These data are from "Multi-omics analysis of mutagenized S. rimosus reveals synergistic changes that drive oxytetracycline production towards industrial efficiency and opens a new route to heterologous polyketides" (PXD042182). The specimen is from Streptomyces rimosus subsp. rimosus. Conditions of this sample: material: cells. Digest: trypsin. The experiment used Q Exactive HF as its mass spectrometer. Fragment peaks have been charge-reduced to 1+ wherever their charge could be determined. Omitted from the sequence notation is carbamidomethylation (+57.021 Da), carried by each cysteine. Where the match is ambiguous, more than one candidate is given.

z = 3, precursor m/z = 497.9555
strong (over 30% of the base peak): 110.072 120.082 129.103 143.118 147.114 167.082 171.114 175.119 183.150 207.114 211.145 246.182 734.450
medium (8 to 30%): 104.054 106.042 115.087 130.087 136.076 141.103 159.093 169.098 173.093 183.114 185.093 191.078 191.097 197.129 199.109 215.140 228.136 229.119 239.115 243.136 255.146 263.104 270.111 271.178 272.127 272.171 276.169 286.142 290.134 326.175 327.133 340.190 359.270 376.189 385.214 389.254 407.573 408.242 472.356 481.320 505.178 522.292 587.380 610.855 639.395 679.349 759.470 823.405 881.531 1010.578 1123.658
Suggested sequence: VATPLELEHLLTR
Certainty: confident, 99%
PTMs: none | Elemental formula: C67H114N18O20 | Calculated monoisotopic mass: 1490.8457 Da | Explained intensity: 31% | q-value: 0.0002 | From protein: Leucine-responsive regulatory protein (lrp1, A0ABY3YSM9) | Residues: 108-120 | Protein's organism: Streptomyces rimosus | Observed mass: 1490.845 Da | Order taken from the database: V1-A2, L7-E8, H9-L10
Matched peaks: 143.118 a2; 171.114 b2; 175.119 y1; 110.072 Imm-H; 639.395 y5; 610.855 y10++; 881.531 y7; 1010.578 y8; 340.190 internal PLE; 1123.658 y9; 276.169 y2; 389.254 y3; 407.573 y10+++